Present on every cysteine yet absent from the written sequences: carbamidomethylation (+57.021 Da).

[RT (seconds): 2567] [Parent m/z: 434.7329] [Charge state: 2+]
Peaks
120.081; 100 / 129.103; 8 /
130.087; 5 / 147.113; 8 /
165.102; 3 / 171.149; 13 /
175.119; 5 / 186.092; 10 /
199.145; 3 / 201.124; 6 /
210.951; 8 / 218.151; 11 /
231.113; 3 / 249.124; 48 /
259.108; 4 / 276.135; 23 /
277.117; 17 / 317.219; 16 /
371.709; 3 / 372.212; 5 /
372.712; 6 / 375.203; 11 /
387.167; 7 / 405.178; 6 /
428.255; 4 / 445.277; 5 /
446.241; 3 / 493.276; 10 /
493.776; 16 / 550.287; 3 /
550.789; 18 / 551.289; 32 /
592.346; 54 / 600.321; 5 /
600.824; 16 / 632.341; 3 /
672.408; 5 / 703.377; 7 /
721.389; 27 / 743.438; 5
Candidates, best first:
1. FEFQVAK | high
Modifications: none
Calculated mass: 867.4491 Da
Error: +2.5 ppm
Bond coverage: 6 of 6
From protein: E3 SUMO-protein ligase RanBP2 (RANBP2, P49792)
Location: 1344-1350
Precursor neutral mass: 867.451 Da
Residues the ladder does not order: none
Interpreted peaks: 147.11 = y(1), 218.15 = y(2), 317.22 = y(3), 445.28 = y(4), 592.35 = y(5), 721.39 = y(6), 277.12 = b(2), 129.10 = y(1)-H2O, 130.09 = y(1)-NH3, 201.12 = y(2)-NH3, 428.26 = y(4)-NH3, 703.38 = y(6)-H2O, 259.11 = b(2)-H2O, 249.12 = a(2), 276.14 = int. FQ, 375.20 = int. FQV, 387.17 = int. EFQ-H2O, 405.18 = int. EFQ, 446.24 = int. FQVA, 120.08 = Imm-F

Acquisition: This one is from Homo sapiens. Fragmentation: HCD.